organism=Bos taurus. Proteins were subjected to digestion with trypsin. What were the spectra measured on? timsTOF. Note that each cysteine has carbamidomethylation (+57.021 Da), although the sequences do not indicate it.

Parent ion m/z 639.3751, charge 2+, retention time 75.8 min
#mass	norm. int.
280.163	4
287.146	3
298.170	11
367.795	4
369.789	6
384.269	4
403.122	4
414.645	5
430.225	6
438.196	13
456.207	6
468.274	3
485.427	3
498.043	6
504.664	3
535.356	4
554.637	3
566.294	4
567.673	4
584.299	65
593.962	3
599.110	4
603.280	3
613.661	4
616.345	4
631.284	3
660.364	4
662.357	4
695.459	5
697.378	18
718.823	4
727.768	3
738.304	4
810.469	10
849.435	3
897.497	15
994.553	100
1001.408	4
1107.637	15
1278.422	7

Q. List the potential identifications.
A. GLLPSLLPGPADK (prob. 99%)

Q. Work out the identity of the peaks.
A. 430.23 y4, 584.30 y6, 697.38 y7, 810.47 y8, 897.50 y9, 994.55 y10, 1107.64 y11, 468.27 b5, 566.29 y6-18, 438.20 int. PGPAD

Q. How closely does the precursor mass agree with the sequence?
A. theoretical_mz=639.3768; error=-2.7 ppm.